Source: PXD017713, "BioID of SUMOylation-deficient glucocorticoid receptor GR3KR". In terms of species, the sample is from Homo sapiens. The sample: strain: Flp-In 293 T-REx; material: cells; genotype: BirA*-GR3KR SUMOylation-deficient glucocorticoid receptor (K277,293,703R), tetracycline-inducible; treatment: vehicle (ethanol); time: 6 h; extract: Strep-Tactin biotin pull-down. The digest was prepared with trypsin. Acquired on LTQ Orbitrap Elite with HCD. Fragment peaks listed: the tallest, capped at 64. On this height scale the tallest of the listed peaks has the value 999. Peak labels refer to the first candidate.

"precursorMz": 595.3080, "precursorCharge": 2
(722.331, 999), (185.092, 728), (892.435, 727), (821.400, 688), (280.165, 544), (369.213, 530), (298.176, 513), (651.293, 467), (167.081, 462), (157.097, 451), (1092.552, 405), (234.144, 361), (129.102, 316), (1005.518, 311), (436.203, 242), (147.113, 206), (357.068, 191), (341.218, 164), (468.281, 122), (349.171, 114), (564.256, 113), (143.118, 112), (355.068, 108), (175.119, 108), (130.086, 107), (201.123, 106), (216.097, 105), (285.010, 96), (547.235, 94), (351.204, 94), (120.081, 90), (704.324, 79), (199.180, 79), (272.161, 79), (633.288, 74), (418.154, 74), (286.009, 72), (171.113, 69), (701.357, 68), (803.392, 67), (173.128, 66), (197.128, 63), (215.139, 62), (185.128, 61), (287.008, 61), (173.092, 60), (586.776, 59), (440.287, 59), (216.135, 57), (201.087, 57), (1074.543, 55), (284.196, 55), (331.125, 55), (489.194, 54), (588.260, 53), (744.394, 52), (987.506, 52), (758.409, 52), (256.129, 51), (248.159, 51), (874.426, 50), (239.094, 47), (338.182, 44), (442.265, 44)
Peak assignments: 722.331: y7, 185.092: b2, 892.435: y9, 821.400: y8, 280.165: b3-H2O, 369.213: b4, 298.176: b3, 651.293: y6, 167.081: b2-H2O, 157.097: a2, 1092.552: y11, 234.144: y2, 129.102: y1-H2O, 1005.518: y10, 436.203: y4, 147.113: y1, 341.218: a4, 468.281: b5, 349.171: y3, 564.256: y5, 143.118: AV-CO internal, 130.086: y1-NH3, 201.123: SL internal, 216.097: SQ internal, 547.235: y5-NH3, 351.204: b4-H2O, 704.324: y7-H2O, 272.161: SLA internal, 633.288: y6-H2O, 418.154: SQSD internal, 171.113: AV internal, 803.392: y8-H2O, 173.128: SL-CO internal, 185.128: LA internal, 440.287: a5, 216.135: y2-H2O, 1074.543: y11-H2O, 284.196: LAV internal, 331.125: QSD internal, 987.506: y10-H2O, 874.426: y9-H2O
Rank 1: PSLAVASQSDSK
Confidence: 99%
Alternatives: nothing close
Elemental formula: C49H84N14O20
Monoisotopic mass: 1188.5986 Da
Bonds covered: 11 of 11
Protein match: Glucocorticoid receptor (NR3C1, P04150)
Species: Homo sapiens
Specificity: one end was not made by the enzyme
Residues the ladder does not order: none